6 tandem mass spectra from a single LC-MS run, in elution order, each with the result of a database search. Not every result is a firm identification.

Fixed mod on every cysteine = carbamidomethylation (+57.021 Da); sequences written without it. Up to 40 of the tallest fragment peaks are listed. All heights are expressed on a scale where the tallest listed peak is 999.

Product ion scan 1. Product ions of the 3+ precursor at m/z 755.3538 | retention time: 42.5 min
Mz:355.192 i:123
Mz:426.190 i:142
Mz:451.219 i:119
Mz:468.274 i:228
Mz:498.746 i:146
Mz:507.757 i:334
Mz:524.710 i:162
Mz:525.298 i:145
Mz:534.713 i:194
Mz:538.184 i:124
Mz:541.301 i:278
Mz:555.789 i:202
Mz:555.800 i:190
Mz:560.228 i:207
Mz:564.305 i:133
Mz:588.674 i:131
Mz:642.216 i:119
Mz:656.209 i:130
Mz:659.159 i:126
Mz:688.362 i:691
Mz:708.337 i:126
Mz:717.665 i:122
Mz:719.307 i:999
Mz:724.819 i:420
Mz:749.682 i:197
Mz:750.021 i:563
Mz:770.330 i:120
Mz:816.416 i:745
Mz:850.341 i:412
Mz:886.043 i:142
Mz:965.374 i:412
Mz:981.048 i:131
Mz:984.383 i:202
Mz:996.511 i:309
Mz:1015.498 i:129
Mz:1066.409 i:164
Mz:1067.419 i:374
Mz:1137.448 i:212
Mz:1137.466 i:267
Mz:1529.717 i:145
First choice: IPSAVGYQPTLATDMGT[Dehydrated]M[Oxidation]QER
Probability: 25%
Lower-ranked matches: IPSAVGYQPTLATDMGTM[Oxidation]QE[Dehydrated]R [15%]; something else [60%]
Precursor neutral mass: 2263.040 Da
What each peak is (top candidate):
- 355.192: int. PSAV
- 468.274: b5+
- 524.710: y9-H2O++
- 525.298: b6+
- 560.228: y10-H2O++
- 688.362: b7+
- 719.307: y6+
- 724.819: y13++
- 749.682: precursor-NH3+++
- 816.416: b8+
- 850.341: y7+
- 965.374: y8+
- 996.511: b10-H2O+
- 1066.409: y9+
- 1137.466: y10+

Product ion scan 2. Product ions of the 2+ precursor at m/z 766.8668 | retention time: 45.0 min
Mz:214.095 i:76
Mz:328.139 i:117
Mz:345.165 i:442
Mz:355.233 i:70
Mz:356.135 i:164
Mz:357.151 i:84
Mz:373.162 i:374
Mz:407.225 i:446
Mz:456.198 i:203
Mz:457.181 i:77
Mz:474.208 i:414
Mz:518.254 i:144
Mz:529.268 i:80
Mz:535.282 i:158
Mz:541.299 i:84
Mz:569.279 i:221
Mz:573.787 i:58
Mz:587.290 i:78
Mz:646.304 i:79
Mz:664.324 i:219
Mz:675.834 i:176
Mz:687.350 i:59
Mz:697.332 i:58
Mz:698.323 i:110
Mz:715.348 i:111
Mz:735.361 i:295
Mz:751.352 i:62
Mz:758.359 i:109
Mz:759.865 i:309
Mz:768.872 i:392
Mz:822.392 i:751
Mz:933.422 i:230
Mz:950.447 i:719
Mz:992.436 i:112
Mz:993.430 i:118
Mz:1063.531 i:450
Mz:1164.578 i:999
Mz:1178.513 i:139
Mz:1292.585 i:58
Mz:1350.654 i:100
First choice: unidentified
Precursor neutral mass: 1531.719 Da

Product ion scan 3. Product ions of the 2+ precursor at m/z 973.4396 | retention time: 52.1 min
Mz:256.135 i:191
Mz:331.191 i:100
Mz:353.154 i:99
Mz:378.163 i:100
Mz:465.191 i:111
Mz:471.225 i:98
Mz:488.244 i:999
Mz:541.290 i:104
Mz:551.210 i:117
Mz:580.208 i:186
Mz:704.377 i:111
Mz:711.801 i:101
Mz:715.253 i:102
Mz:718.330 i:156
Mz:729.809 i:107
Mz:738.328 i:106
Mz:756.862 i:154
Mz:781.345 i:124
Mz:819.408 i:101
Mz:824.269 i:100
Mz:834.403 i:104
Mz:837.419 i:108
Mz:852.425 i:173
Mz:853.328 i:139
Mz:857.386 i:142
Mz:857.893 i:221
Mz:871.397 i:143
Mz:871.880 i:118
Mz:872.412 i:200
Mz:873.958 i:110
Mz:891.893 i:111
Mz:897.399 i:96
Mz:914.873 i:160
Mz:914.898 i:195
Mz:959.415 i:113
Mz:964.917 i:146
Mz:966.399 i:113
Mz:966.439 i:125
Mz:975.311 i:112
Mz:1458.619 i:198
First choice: YDVSDSGQLEHVQPWSV
Probability: 90%
Backbone bonds with an ion: 6 of 16
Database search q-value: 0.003
Precursor neutral mass: 1944.865 Da
What each peak is:
- 378.163: b3+
- 465.191: b4+
- 488.244: y4+
- 834.403: y15++
- 852.425: y7+
- 914.898: b16++
- 964.917: precursor-NH3++
- 1458.619: b13+

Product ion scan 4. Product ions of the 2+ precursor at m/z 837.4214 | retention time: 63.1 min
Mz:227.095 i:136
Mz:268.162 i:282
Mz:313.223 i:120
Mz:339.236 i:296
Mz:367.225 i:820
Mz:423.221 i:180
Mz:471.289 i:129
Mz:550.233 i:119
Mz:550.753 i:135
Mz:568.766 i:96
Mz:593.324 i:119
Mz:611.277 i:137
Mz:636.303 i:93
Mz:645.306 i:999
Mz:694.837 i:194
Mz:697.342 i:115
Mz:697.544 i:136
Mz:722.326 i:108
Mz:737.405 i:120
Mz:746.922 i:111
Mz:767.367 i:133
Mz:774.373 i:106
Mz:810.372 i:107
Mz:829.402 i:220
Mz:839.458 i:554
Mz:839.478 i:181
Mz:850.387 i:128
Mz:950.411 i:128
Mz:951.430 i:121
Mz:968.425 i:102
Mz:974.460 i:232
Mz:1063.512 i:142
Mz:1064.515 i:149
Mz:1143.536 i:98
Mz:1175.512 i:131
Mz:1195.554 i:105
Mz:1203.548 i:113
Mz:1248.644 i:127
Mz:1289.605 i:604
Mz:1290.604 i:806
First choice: ALTVPELT[Dehydrated]QQMFDAK
Probability: 25%
Lower-ranked matches: ALTVPE[Dehydrated]LTQQMFDAK [10%]; something else [65%]
Precursor neutral mass: 1672.828 Da
What each peak is (top candidate):
- 268.162: b3-H2O+
- 367.225: b4-H2O+
- 423.221: int. PELT[Dehydrated]
- 593.324: b6-H2O+
- 611.277: y5+
- 636.303: y11-H2O++
- 645.306: y11++
- 694.837: y12++
- 1063.512: y9+
- 1064.515: y9+ 13C
- 1289.605: y11+
- 1290.604: y11+ 13C

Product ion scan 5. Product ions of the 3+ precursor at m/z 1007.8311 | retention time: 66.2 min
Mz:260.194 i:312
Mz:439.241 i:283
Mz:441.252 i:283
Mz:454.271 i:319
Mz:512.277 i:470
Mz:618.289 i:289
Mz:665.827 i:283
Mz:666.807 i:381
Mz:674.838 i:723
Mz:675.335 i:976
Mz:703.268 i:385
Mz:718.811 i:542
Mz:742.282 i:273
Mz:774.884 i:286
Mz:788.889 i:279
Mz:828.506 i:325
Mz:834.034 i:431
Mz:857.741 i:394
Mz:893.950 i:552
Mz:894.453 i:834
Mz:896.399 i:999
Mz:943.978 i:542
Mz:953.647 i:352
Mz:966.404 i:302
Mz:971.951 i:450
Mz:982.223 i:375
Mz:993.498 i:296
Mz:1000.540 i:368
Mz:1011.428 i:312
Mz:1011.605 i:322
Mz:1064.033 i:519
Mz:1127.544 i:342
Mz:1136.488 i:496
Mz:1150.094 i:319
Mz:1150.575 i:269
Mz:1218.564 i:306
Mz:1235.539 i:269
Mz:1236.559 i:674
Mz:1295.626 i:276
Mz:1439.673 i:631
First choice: YASICQQN[Deamidated]GIVPIVEPEILPDGDHDLK
Probability: 75%
Lower-ranked matches: YASICQQNGIVPIVEPEILPDGDHDLK with an M+1 precursor [5%]; something else [20%]
Precursor neutral mass: 3020.471 Da
What each peak is (top candidate):
- 260.194: y2+
- 512.277: y4+
- 665.827: y12-H2O++
- 674.838: y12++
- 675.335: y12++ 13C
- 788.889: y14++
- 893.950: y16++
- 894.453: y16++ 13C
- 896.399: y8+
- 966.404: b8+
- 1136.488: b10+
- 1150.094: y21++
- 1218.564: b11-NH3+
- 1235.539: b11+

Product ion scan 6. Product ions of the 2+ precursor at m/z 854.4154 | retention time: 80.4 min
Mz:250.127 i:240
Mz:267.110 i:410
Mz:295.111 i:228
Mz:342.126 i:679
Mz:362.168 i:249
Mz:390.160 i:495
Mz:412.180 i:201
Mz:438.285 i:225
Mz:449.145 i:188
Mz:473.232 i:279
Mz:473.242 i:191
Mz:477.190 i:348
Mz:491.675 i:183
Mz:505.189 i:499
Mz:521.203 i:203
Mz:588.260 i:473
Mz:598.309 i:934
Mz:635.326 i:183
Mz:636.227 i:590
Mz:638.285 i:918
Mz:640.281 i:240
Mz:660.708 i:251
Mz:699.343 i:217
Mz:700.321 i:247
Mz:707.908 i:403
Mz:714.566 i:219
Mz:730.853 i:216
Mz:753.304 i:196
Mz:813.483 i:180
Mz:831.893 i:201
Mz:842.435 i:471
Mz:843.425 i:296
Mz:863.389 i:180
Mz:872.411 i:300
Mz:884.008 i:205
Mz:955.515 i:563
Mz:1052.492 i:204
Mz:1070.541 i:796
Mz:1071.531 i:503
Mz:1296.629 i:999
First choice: VVAVNDPFIDPEYMV
Probability: 85%
Lower-ranked matches: something else [15%]
Backbone bonds with an ion: 5 of 14
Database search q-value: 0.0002
Precursor neutral mass: 1706.816 Da
What each peak is:
- 342.126: int. DPE
- 390.160: int. PEY
- 412.180: y3+
- 473.232: int. DPFI
- 505.189: int. DPEY
- 521.203: int. PEYM
- 598.309: b6+
- 638.285: y5+
- 753.304: y6+
- 842.435: b8+
- 955.515: b9+
- 1070.541: b10+
- 1296.629: b12+

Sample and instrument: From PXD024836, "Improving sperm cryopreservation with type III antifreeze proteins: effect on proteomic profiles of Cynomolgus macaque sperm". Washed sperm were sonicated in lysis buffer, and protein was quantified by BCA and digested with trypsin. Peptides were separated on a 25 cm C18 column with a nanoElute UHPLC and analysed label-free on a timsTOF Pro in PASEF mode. The proteins had been digested by trypsin. The mass spectrometer was timsTOF Pro.